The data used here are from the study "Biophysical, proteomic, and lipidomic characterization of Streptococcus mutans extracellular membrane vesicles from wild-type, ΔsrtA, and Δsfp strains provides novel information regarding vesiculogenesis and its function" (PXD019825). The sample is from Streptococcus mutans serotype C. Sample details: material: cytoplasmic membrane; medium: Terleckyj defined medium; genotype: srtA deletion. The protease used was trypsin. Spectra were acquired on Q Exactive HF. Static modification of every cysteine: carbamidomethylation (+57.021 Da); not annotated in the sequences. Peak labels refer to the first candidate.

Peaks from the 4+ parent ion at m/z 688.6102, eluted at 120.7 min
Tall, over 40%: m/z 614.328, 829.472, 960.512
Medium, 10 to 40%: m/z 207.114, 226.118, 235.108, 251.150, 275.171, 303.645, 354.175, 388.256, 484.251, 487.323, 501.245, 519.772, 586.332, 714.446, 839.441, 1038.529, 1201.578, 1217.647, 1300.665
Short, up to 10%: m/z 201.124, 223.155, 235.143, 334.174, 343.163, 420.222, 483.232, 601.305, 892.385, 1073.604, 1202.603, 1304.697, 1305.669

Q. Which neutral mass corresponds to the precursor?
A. 2750.412 Da, which is the difference m/z − 1.00728 multiplied by 4.

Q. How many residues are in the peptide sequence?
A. 25 residues long.

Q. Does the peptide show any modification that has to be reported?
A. None to report.

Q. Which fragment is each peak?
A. y3 (275.17) | y4 (388.26) | y5 (487.32) | y7 (714.45) | y8 (829.47) | y9 (960.51) | y10 (1073.60) | y12 (1217.65) | y13 (1304.70) | b2 (251.15) | b4 (501.25) | b5 (614.33) | b7 (839.44) | b7(2+) (420.22) | b8(2+) (484.25) | b9 (1038.53) | b9(2+) (519.77) | b10 (1201.58) | b10(2+) (601.31) | b11 (1300.67) | y2-NH3 (201.12) | b4-H2O (483.23) | a2 (223.16) | a5 (586.33) | int. AY-CO (207.11) | int. PQ (226.12) | int. AY (235.11) | int. AYV (334.17) | int. DNL (343.16) | int. PQQ (354.18)

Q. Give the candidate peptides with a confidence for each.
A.
1) HISYLPQQAYVFSGSIMDNLVLGAK [near certain, 99%]

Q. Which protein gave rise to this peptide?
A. Peptide cleavage/export ABC transporter (IGS65_006450, A0AAX1K0V4), residues 603 to 627.

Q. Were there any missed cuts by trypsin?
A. Zero.